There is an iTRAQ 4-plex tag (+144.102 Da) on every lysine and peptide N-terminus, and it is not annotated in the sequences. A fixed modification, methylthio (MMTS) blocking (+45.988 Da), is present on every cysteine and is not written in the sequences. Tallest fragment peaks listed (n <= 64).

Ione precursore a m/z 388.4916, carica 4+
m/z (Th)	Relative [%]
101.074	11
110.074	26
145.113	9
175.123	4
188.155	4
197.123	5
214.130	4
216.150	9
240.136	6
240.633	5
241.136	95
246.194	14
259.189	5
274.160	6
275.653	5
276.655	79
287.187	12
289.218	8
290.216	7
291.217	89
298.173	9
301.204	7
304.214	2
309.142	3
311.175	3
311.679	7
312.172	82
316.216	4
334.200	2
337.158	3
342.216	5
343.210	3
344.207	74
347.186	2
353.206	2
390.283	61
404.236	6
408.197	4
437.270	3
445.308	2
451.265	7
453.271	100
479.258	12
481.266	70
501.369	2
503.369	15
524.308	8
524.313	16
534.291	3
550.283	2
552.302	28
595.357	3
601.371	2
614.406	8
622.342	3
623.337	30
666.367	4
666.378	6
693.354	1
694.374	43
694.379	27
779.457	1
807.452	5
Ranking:
* AAGHAAAILQIVK [very high, 99%]
PTMs: only the fixed ones | Precursor error: -11.3 ppm | Intensity explained: 80% | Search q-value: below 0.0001 | Taxon: Acidithiobacillus ferrooxidans | Measured neutral mass: 1549.937 Da | Stretches of unproven order: none
Fragment matches:
a4	453.271
b4²⁺	241.136
y1	291.217
b6²⁺	312.172
b5²⁺	276.655
b3	344.207
b4	481.266
y2	390.283
b7	694.374
b6	623.337
b5	552.302
H immonium	110.074
y3	503.369
b2	287.187
b1	216.150
y4-NH3	614.406
a5	524.308
a7	666.378
b8²⁺	404.236
b8	807.452
a2	259.189
a1	188.155
y4²⁺	316.216
b5-H2O	534.291

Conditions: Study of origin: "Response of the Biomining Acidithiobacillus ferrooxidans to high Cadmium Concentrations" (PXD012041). organism=Acidithiobacillus ferrooxidans ATCC 53993. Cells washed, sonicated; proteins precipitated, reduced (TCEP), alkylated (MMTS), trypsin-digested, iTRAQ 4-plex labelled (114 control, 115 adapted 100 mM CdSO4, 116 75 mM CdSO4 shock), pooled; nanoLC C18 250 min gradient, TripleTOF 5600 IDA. Sample conditions: strain: ATCC 53993; material: cells; itraq mix: control (114), adapted to 100 mM CdSO4 (115), 60 min shock in 75 mM CdSO4 (116). Protein digestion was performed with trypsin. What were the spectra measured on? TripleTOF 5600.